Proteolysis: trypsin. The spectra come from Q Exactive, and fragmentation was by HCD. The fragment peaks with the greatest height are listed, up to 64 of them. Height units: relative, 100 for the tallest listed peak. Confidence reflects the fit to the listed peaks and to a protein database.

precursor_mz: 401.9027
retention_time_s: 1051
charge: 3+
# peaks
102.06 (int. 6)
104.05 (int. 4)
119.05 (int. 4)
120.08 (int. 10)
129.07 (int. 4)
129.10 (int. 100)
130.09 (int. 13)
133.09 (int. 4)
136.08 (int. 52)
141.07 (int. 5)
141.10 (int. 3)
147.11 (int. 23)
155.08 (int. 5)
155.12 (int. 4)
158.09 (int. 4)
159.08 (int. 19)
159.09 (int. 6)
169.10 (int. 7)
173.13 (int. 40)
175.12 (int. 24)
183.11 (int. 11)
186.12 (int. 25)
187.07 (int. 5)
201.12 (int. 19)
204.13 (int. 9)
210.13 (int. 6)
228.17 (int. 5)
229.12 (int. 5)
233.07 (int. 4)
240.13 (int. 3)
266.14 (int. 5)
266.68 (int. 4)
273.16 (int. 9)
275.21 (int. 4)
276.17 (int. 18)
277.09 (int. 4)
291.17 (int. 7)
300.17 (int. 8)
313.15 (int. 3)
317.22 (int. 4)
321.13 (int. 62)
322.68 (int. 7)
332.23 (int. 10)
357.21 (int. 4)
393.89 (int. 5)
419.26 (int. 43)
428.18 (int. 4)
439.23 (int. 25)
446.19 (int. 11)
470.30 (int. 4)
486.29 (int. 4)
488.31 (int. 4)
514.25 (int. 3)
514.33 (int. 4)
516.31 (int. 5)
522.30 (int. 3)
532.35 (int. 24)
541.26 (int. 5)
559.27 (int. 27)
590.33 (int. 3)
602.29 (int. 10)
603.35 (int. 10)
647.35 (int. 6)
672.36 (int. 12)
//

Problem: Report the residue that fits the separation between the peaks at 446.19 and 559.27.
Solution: The residue matching the gap of 113.08 is leucine or isoleucine (L/I), residue mass 113.08.

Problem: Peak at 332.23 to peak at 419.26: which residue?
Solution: The separation is 87.03, consistent with serine (S) at residue mass 87.03.

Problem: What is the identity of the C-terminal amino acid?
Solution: Lysine, written K.

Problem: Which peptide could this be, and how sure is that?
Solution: DSKDLLLSGKK
Confidence in the match: firm

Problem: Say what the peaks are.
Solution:
mz,ion
129.10,y1-18
130.09,y1-17
147.11,y1
210.13,y4(2+)
266.68,y5(2+)
273.16,int SGK
275.21,y2
313.15,b3-18
332.23,y3
357.21,int KDL
419.26,y4
428.18,b4-18
446.19,b4
470.30,int KDLL
514.33,y5-18
532.35,y5
541.26,b5-18
559.27,b5
672.36,b6

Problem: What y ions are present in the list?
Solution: y1, y2, y3, y4 and y5.

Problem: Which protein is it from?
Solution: Albumin 1 (alb1, P21848), residues 540 to 550; number of other genes with the same peptide: 1.